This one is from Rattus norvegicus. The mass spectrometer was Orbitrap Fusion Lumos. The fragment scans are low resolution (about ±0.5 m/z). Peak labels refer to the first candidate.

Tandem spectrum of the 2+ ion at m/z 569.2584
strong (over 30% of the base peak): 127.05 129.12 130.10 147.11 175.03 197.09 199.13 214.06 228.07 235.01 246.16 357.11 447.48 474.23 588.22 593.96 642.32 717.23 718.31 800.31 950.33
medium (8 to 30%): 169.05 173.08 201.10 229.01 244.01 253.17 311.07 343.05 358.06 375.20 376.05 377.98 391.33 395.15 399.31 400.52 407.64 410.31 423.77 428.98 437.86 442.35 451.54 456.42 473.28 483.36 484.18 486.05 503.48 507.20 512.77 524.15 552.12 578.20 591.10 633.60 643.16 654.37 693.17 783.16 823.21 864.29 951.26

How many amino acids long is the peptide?
Residues: 10.

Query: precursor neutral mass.
It is 1136.502 Da, since (m/z − 1.00728) × 2 gives that value.

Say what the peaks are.
y1 at 147.11, y2 at 246.16, y3 at 375.20, y4 at 474.23, y5 at 588.22, y6 at 717.23, y7 at 864.29, y8^2 at 483.36, b2 at 173.08, y1-H2O at 129.12, y2-H2O at 228.07, y6+i at 718.31

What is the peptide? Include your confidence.
GDTM(+15.99)ENVEVK
How sure: 99%
Other candidates: none

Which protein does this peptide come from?
Neurabin-1 (Ppp1r9a, O35867), residues 848 to 857.